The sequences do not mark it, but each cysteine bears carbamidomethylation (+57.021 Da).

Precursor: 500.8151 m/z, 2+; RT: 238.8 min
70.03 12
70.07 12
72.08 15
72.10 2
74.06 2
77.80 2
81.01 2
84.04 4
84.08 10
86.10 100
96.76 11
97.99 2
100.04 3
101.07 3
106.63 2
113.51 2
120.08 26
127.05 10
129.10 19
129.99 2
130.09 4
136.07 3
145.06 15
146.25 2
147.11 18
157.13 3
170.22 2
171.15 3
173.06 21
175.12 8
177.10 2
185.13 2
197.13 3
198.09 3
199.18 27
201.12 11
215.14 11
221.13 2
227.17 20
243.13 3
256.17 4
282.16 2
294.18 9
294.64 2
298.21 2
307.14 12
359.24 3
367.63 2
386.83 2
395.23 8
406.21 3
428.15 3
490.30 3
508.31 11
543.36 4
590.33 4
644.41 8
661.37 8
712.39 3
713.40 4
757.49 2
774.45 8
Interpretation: LLLAALVCK
Estimated probability: 99%
Formula: C46H85N11O11S | Precursor mass error: +0.6 ppm | Bonds covered: 6 of 8 | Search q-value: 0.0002
Fragment ions: 86.10 is immonium L/I, 199.18 is a2, 227.17 is b2, 129.10 is y1-H2O, 147.11 is y1, 72.08 is immonium V, 307.14 is y2, 84.08 is immonium K-NH3, 774.45 is y7, 661.37 is y6, 130.09 is y1-NH3, 256.17 is int(LAA), 590.33 is y5, 406.21 is y3, 157.13 is int(LA-CO), 298.21 is int(LLA), 185.13 is int(LA)

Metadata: Sample source (organism): Trichoplax sp. H2. Recorded for this sample: material: whole animals. Proteins were digested with trypsin. Data were collected with HCD fragmentation on Q Exactive.